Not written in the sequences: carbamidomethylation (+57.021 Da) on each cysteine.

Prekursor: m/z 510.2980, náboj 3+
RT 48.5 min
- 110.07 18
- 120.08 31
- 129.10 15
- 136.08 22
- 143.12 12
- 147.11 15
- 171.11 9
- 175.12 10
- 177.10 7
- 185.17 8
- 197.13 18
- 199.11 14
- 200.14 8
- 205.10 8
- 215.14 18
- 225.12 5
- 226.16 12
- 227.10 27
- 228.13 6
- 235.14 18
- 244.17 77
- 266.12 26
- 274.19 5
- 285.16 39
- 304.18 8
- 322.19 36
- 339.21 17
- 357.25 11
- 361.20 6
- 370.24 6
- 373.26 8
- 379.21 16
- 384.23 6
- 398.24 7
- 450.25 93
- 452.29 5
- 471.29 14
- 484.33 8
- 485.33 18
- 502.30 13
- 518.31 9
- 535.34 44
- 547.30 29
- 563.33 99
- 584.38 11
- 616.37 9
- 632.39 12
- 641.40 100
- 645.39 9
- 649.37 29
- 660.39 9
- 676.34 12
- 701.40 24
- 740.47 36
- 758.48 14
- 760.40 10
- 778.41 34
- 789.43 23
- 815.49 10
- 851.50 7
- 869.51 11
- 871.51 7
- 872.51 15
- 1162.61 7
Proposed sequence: ALHQIPEVGLNLPK
Match confidence: 0.90
Alternatives: none close
PTMs: none
Elemental formula: C70H117N19O19
Precursor error: -3.4 ppm
Fragment assignments:
110.07: H immonium
129.10: y1-H2O
143.12: int(GL-CO)
147.11: y1
171.11: int(GL)
199.11: int(PE-CO)
200.14: int(LN-CO)
226.16: y2-H2O
227.10: int(PE)
228.13: int(LN)
244.17: y2
266.12: int(HQ)
285.16: int(GLN)
304.18: b3-H2O
322.19: b3
357.25: y3
379.21: int(LHQ)
384.23: int(VGLN)
398.24: int(GLNL)
450.25: b4
471.29: y4
535.34: a5
563.33: b5
584.38: y5
632.39: a6
641.40: y6
660.39: b6
740.47: y7
789.43: b7
851.50: y8-H2O
869.51: y8

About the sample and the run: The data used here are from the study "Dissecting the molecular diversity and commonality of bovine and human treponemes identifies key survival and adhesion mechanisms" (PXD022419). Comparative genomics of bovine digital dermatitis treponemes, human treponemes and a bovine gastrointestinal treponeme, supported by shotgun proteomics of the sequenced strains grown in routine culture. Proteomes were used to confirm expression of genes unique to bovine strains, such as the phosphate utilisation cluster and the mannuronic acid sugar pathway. Recorded for this sample: organism: Treponema phagedenis; material: cell pellet. Digestion of the proteins employed trypsin. The peptides were measured on Q Exactive.